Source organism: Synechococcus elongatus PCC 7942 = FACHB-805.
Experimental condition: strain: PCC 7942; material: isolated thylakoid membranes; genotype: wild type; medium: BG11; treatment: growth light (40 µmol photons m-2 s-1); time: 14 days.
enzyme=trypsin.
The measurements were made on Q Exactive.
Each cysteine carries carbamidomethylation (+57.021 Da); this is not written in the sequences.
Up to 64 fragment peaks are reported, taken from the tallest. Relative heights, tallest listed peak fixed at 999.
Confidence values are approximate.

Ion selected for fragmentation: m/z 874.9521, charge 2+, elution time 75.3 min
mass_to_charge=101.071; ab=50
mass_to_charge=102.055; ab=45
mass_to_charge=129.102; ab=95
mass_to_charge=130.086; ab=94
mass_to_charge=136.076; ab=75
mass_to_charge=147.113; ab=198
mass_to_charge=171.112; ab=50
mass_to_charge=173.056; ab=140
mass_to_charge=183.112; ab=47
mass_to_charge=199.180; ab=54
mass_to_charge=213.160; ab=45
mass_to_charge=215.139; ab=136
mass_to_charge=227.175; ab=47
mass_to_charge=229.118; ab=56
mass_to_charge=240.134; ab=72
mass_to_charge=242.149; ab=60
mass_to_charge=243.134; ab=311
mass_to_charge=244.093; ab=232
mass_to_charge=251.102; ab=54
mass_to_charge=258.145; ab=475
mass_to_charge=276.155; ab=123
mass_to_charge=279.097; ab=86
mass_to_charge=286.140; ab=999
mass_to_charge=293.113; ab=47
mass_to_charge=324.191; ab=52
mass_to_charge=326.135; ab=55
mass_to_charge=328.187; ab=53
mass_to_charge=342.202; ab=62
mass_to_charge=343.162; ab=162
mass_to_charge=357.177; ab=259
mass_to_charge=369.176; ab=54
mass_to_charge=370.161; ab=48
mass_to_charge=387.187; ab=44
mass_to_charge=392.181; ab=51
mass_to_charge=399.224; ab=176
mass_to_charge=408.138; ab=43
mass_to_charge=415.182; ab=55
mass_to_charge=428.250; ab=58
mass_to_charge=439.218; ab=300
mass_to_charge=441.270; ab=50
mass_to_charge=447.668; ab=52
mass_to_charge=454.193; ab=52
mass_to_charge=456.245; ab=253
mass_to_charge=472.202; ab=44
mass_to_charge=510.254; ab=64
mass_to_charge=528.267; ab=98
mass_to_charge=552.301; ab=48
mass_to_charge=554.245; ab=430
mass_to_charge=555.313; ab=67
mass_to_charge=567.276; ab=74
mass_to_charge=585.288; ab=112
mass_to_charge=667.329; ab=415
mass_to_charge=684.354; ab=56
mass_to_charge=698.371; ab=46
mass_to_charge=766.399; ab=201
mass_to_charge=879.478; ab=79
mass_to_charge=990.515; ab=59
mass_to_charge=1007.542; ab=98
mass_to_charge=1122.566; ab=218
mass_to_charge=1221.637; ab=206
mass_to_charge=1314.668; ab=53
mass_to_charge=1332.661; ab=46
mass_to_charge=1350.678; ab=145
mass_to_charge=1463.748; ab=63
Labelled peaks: [(147.113, "y1 +K"), (276.155, "y2 +E"), (439.218, "y3 +Y"), (554.245, "y4 +D"), (667.329, "y5 +I"), (766.399, "y6 +V"), (879.478, "y7 +L"), (1007.542, "y8 +Q"), (1122.566, "y9 +D"), (1221.637, "y10 +V"), (1350.678, "y11 +E"), (173.056, "b2 +DG"), (286.140, "b3 +L"), (399.224, "b4 +L"), (528.267, "b5 +E"), (129.102, "y1-H2O"), (130.086, "y1-NH3"), (990.515, "y8-NH3"), (1332.661, "y11-H2O"), (510.254, "b5-H2O"), (258.145, "a3"), (171.112, "internal-GL"), (199.180, "internal-LL-CO"), (213.160, "internal-LV"), (215.139, "internal-LE-CO"), (227.175, "internal-LL"), (229.118, "internal-EV"), (242.149, "internal-QL"), (243.134, "internal-LE"), (244.093, "internal-DQ"), (251.102, "internal-DY-CO"), (279.097, "internal-DY"), (293.113, "internal-YE"), (324.191, "internal-LEV-H2O"), (328.187, "internal-VID"), (342.202, "internal-LEV"), (343.162, "internal-VDQ"), (357.177, "internal-DQL"), (392.181, "internal-IDY"), (408.138, "internal-DYE"), (441.270, "internal-LVID"), (456.245, "internal-VDQL"), (472.202, "internal-EVDQ"), (101.071, "Imm-Q"), (102.055, "Imm-E"), (136.076, "Imm-Y")]
Peptide call: DGLLEVDQLVIDYEK
Match confidence: 0.99
Modifications: none | Molecular formula: C78H125N17O28 | Calculated monoisotopic mass: 1747.8880 Da | Precursor mass error: +0.9 ppm | Explained intensity: 87% | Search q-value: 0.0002 | Species: Synechococcus elongatus | Precursor neutral mass: 1747.890 Da